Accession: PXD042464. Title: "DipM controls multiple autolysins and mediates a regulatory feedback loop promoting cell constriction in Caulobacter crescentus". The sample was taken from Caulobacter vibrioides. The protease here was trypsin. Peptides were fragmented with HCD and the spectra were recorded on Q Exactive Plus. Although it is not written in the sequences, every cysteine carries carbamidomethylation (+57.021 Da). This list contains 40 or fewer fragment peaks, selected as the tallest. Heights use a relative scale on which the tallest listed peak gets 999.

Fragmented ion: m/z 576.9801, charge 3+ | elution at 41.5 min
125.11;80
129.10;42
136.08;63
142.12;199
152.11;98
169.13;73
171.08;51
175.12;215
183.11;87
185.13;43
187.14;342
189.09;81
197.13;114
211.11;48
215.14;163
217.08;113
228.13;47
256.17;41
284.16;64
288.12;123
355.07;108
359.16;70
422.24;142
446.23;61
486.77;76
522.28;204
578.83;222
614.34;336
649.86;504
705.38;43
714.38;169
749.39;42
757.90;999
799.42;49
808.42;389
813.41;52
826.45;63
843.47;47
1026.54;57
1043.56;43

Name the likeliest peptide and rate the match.
LTSEAALAEGALEAARR (confidence 0.99)

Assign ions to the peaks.
757.90 y15++; 649.86 y13++; 808.42 y16++; 187.14 a2; 614.34 y12++; 578.83 y11++; 175.12 y1; 522.28 y10++; 714.38 y14++; 215.14 b2; 422.24 y8++; 288.12 int SEA; 197.13 b2-H2O; 217.08 int SE; 189.09 int TS; 486.77 y9++; 359.16 int SEAA; 284.16 b3-H2O; 826.45 y8-NH3; 1026.54 y10-NH3; 171.08 int TS-H2O; 799.42 y16-H2O++; 843.47 y8; 185.13 int AL; 1043.56 y10; 705.38 y14-H2O++; 749.39 y15-NH3++; 256.17 int AAL

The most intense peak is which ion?
Identity of m/z 757.90: y15++ - the last 15 residues (SEAALAEGALEAARR), charge 2+.

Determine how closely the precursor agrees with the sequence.
The theoretical value, m/z 576.9795, yields a relative error of +1.1 ppm.